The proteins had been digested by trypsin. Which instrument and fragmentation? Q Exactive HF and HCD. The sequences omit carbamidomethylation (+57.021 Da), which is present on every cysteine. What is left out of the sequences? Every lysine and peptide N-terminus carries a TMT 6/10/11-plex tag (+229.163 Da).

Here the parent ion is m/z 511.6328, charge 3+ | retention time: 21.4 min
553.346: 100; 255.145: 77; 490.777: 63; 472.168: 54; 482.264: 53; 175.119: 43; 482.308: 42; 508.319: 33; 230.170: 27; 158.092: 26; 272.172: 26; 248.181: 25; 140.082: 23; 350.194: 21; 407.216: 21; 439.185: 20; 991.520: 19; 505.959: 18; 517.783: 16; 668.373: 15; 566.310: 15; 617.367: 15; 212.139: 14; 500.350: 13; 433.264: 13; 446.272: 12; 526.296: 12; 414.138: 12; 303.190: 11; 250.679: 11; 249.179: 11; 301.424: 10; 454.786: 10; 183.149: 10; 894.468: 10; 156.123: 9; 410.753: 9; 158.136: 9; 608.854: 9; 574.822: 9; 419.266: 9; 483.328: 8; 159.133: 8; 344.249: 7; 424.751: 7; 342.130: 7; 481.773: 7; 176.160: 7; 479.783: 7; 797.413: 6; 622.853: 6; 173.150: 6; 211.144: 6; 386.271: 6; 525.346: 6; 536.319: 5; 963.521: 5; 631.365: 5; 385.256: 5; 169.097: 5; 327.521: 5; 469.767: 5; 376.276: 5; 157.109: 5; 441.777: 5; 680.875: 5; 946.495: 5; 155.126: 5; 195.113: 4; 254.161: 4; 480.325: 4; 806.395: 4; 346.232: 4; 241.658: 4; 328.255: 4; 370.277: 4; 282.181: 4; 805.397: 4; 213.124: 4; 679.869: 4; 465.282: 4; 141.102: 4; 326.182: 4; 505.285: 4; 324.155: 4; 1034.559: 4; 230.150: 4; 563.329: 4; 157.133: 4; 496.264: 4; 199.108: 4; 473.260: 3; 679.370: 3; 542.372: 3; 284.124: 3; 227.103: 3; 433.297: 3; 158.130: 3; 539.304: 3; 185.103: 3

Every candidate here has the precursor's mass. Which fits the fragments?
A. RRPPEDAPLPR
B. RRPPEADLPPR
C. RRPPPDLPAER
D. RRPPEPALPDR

Answer: A, RRPPEDAPLPR. Number of matched b and y ions: 18 for A, 14 for B, 7 for C and 9 for D.

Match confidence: 0.99
Identified fragments:
internal AP-CO 141.102
y1-H2O 157.109
y1-NH3 158.092
internal AP 169.097
y1 175.119
internal PL-CO 183.149
internal PP 195.113
internal PE-CO 199.108
internal PL 211.144
internal PE 227.103
whole tag 230.170
y4++ 241.658
y2-H2O 254.161
y2-NH3 255.145
y2 272.172
internal APL 282.181
internal DAP 284.124
internal PPE 324.155
internal PED 342.130
y3 385.256
b1 386.271
b5-NH3++ 424.751
b5++ 433.264
internal PPED 439.185
y4-NH3 465.282
b6-H2O++ 481.773
b6-NH3++ 482.264
y4 482.308
b6++ 490.777
y9++ 496.264
p-NH3+++ 505.959
b7-NH3++ 517.783
b2-NH3 525.346
b7++ 526.296
y5-NH3 536.319
b2 542.372
y5 553.346
b8-NH3++ 566.310
b8++ 574.822
b9-NH3++ 622.853
b9++ 631.365
y6 668.373
y7 797.413
y8 894.468
b6-NH3 963.521
y9 991.520
b7-NH3 1034.559